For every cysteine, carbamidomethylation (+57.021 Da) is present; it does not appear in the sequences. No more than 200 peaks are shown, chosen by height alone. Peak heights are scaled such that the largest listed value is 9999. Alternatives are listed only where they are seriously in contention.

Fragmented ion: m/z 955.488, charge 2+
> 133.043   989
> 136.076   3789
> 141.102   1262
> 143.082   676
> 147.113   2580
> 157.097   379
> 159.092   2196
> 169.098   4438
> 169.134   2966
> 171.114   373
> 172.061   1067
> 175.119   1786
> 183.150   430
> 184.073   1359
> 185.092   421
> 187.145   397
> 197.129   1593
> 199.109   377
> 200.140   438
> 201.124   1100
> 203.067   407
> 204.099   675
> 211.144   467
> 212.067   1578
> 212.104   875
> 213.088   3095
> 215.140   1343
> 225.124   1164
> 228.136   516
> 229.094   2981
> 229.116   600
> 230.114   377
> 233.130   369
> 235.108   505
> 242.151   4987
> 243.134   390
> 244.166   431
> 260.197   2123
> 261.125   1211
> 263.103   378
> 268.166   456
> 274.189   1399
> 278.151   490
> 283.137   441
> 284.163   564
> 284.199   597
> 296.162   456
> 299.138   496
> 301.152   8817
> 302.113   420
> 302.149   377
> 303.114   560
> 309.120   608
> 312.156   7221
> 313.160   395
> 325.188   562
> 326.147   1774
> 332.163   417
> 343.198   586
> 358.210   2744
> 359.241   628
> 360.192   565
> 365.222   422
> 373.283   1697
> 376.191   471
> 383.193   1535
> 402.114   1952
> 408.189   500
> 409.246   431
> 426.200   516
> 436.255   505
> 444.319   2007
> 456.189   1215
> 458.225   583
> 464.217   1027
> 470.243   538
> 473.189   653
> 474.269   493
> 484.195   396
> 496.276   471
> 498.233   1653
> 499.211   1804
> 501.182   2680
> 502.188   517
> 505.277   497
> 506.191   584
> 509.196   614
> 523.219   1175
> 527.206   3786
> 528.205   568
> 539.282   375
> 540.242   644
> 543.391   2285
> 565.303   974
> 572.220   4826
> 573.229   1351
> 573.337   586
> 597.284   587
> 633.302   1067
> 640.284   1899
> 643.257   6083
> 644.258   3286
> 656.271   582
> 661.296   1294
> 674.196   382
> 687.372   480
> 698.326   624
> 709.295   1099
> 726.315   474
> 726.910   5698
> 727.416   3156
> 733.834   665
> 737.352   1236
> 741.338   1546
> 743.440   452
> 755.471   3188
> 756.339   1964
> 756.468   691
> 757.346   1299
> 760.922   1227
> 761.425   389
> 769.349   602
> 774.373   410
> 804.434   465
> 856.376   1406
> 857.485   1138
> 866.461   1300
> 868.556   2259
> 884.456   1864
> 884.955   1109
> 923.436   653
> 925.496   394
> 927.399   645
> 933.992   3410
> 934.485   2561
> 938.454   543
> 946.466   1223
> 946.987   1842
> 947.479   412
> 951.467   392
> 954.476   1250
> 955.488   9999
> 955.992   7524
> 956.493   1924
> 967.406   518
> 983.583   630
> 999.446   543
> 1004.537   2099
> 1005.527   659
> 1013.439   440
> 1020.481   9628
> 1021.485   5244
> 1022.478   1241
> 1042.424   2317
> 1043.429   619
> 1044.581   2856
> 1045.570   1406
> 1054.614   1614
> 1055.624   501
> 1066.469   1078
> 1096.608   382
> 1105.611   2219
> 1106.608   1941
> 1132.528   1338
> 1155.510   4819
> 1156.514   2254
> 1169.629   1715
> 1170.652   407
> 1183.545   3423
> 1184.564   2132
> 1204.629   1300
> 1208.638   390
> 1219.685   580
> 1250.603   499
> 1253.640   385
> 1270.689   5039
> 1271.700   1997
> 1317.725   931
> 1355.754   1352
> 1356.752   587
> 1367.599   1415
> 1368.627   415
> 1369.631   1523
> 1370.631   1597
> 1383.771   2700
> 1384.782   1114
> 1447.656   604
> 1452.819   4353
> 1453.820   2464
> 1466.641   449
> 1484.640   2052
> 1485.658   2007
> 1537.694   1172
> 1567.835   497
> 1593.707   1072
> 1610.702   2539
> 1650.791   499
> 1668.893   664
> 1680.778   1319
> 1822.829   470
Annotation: 147.113 [y1 +K], 260.197 [y2 +L], 373.283 [y3 +L], 444.319 [y4 +A], 543.391 [y5 +V], 755.471 [y7 +PD], 868.556 [y8 +L], 983.583 [y9 +D], 1054.614 [y10 +A], 1169.629 [y11 +D], 1270.689 [y12 +T], 1383.771 [y13 +L], 760.922 [y14++ +H], 804.434 [y15++ +S], 884.456 [y16++ +C], 143.082 [b1 +[+43.0058]-V], 303.114 [b2 +C], 527.206 [b4 +SH], 640.284 [b5 +L], 741.338 [b6 +T], 856.376 [b7 +D], 927.399 [b8 +A], 1042.424 [b9 +D], 1155.510 [b10 +L], 1367.599 [b12 +PD], 1466.641 [b13 +V], 733.834 [b13++], 1537.694 [b14 +A], 769.349 [b14++], 1650.791 [b15 +L], 509.196 [b4-H2O], 499.211 [a4], 946.466 [precursor-H2O++], 946.987 [precursor-NH3++], 955.488 [precursor++], 284.199 [internal VAL], 312.156 [internal PDV], 383.193 [internal PDVA], 496.276 [internal PDVAL], 133.043 [Imm-C(cam)], 313.160 [internal PDV iso1], 528.205 [b4 iso1], 756.468 [y7 iso1], 761.425 [y14++ iso1], 884.955 [y16++ iso1], 955.992 [precursor++ iso1], 956.493 [precursor++ iso2], 1043.429 [b9 iso1], 1055.624 [y10 iso1], 1156.514 [b10 iso1], 1271.700 [y12 iso1], 1384.782 [y13 iso1]
Interpretation: [+43.0058]-VCSHLTDADLPDVALLK (fairly high)
Modified residues: carbamylation on the N-terminus; Chemical formula: C82H136N22O28S; Matched intensity: 33%; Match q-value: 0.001; Protein: Lysosomal Pro-X carboxypeptidase (NEMVEDRAFT_v1g120931, A7SJW1); Species: Nematostella vectensis; Neutral mass: 1908.961 Da

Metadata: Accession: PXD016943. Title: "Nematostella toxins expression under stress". Organism of origin: Nematostella vectensis. Sample conditions: material: whole polyps (3 females pooled); strain: North Carolina population; treatment: control (20 °C, normal conditions). Digest: trypsin. How were the spectra acquired? On Q Exactive, using HCD.